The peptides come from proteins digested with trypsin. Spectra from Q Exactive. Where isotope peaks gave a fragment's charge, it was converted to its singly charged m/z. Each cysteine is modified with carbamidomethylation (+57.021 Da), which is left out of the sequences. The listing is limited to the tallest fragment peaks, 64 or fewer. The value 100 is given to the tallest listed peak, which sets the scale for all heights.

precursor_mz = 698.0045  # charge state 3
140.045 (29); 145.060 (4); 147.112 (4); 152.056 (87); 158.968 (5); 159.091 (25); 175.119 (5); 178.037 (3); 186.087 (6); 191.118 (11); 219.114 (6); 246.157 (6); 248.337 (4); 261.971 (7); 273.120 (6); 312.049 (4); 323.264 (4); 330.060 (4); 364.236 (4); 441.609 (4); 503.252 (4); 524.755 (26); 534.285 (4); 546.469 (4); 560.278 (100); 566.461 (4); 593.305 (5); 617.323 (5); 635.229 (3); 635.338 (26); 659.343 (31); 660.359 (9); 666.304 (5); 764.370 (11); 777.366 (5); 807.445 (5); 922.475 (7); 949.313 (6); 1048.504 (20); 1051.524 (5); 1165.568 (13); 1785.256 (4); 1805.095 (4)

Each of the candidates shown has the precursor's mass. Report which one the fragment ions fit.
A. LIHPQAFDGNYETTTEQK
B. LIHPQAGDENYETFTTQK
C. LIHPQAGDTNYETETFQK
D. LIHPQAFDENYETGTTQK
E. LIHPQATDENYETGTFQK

LIHPQAFDENYETGTTQK, option D. Matched ions (b and y): 4 for A, 2 for B, 2 for C, 9 for D and 5 for E.

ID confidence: 0.99
Peak identities:
635.338 → y6
1165.568 → b10
764.370 → y7
922.475 → b8
1051.524 → b9
807.445 → b7
617.323 → y6-H2O
534.285 → y5
147.112 → y1
364.236 → b3